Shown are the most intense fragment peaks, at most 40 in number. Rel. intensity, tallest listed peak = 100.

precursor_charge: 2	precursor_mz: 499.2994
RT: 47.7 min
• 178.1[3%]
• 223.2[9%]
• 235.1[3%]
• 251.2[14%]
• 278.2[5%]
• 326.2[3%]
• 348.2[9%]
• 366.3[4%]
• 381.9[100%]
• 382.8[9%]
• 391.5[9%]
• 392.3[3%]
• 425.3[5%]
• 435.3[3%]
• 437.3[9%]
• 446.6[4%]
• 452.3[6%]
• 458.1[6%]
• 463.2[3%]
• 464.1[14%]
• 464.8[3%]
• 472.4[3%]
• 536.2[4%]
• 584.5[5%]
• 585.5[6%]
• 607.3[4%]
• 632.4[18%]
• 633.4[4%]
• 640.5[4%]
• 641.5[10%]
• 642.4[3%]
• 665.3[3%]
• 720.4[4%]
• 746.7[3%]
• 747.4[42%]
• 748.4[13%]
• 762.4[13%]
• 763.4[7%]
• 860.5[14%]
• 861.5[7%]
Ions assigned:
- y2+, 278.2
- y3+, 391.5
- y5+, 632.4
- y6+, 747.4
- y7+, 860.5
- b2+, 251.2
- b3+, 366.3
- b5+, 607.3
- b6+, 720.4
- b3-H2O+, 348.2
- a2+, 223.2
- y3+ isotope, 392.3
- y5+ isotope, 633.4
- y6+ isotope, 748.4
- y7+ isotope, 861.5
Matches:
* HLDQIIPR[Label:13C(6)] (almost certain, 99%)
Modified residues: a heavy SILAC label on R8
Matched intensity: 40%
Bonds covered: 5 of 7
Protein match: Stalled ribosome sensor GCN1 (GCN1, Q92616)
Location: 705-712
Protein's organism: Homo sapiens
Residues whose order the peaks leave open: Q4-I5, P7-R8

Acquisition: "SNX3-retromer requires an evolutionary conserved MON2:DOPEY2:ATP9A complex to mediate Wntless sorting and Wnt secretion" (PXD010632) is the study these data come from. This one is from Homo sapiens. SILAC-labelled (light/medium/heavy) RPE-1 cells lysed in NP40 buffer; GFP nanotrap immunoisolation; pooled beads eluted in LDS buffer; SDS-PAGE separation; LC-MS/MS on LTQ Orbitrap Velos. The sample: strain: RPE-1; material: cell lysate; extract: GFP nanotrap immunoprecipitation; silac channels: GFP (light), GFP-SNX3 (medium), GFP-SNX12 (heavy). Digestion was done with trypsin. Spectra from LTQ Orbitrap Velos, fragmentation method CID. The fragment scans are low resolution (about ±0.5 m/z).